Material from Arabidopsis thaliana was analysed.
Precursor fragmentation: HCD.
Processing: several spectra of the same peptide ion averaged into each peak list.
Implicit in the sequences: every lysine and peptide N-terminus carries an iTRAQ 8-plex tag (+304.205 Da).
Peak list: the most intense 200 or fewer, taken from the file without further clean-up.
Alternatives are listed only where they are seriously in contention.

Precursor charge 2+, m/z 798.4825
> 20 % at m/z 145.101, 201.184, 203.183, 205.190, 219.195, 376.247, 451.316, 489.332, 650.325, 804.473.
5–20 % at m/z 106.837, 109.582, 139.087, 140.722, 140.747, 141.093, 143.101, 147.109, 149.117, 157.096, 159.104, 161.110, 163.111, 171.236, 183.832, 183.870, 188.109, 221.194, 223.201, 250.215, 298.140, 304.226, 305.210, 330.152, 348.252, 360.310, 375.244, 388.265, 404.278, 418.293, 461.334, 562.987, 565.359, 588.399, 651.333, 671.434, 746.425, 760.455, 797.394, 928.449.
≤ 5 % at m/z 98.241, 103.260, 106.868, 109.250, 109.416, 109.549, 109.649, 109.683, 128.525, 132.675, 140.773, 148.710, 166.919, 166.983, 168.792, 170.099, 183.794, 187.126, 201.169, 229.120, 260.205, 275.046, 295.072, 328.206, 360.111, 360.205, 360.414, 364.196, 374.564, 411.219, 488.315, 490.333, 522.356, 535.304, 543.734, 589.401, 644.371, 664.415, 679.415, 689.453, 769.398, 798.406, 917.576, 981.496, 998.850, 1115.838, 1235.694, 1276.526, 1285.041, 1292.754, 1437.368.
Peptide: AIVTDLNNK
Estimated confidence: confident, 99%
Modifications: only the fixed ones | Monoisotopic mass: 1594.9504 Da | Explained intensity: 29% | Bonds covered: 7 of 8 | Protein: Large ribosomal subunit protein uL4c (RPL4, O50061) | Protein positions: 86-94
Annotated peaks:
451.316 y1
565.359 y2
376.247 b1
489.332 b2
588.399 b3
689.453 b4
804.473 b5
671.434 b4-H2O
348.252 a1
461.334 a2
305.210 intact tag
490.333 b2 iso1
589.401 b3 iso1